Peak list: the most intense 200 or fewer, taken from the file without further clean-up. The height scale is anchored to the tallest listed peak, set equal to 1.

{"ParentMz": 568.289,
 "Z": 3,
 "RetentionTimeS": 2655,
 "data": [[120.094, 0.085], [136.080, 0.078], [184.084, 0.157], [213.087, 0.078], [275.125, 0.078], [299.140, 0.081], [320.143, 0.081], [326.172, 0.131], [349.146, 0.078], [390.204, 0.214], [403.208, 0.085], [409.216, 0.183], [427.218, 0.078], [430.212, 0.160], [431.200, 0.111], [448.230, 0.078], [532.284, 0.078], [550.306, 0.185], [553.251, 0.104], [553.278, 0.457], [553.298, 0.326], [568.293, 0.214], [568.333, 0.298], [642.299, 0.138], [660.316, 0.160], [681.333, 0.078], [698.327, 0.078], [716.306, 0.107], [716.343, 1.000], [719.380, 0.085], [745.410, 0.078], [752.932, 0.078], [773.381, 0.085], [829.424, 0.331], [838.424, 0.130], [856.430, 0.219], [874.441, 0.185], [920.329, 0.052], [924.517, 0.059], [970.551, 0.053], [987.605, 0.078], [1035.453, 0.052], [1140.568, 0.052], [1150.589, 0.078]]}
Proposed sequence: QYGVPDLTLYYSQR
Confidence: 99%
Other contenders: none found
Chemical formula: C78H115N19O24 | Monoisotopic mass: 1701.8362 Da | Intensity explained: 61% | Cleavages seen: 8 of 13 | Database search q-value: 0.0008 | Precursor neutral mass: 1701.845 Da
Fragment assignments: 136.080 = Imm-Y; 213.087 = internal PD; 326.172 = internal PDL; 349.146 = b3; 390.204 = y3; 427.218 = internal PDLT; 430.212 = b4-H2O; 431.200 = b4-NH3; 448.230 = b4; 553.278 = y4; 568.293 = precursor³⁺; 642.299 = b6-H2O; 660.316 = b6; 698.327 = y5-H2O; 716.343 = y5; 773.381 = b7; 829.424 = y6; 856.430 = b8-H2O; 874.441 = b8; 1140.568 = y9-H2O; 1150.589 = b10

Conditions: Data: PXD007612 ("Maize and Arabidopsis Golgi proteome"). Species in the dataset: Arabidopsis thaliana and Zea mays. Digestion was done with trypsin. Note that the instrument was TripleTOF 5600.